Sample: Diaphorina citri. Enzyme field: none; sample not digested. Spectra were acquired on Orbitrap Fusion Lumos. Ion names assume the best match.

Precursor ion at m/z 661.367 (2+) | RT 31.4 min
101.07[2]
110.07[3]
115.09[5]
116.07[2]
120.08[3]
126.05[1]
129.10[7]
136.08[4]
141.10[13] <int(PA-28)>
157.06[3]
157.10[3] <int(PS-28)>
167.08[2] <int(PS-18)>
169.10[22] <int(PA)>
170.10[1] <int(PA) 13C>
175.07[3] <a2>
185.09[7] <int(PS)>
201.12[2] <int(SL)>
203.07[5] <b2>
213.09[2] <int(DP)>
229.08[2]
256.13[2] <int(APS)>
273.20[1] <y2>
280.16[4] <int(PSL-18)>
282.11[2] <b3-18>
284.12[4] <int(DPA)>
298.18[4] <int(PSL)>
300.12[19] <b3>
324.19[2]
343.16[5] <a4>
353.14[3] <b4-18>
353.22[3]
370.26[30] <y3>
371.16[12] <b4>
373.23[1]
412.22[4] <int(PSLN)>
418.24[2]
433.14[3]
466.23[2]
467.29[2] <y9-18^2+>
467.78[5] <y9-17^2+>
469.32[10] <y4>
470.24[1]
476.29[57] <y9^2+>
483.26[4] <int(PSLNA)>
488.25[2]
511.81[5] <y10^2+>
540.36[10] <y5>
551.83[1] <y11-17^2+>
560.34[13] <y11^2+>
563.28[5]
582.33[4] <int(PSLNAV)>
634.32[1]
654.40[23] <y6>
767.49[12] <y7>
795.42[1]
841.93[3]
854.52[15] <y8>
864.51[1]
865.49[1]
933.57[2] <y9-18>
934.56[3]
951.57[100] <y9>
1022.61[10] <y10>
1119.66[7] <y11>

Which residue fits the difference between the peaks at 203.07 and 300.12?
Observed difference: 97.05. Matching residue: proline (P). Residue mass: 97.05.

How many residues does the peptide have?
The peptide has 13 residues.

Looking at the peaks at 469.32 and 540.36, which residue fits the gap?
It works out to 71.04, which fits alanine (A) (residue mass 71.04).

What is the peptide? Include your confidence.
SDPAPSLNAVPRV-(amid) (prob. 0.99)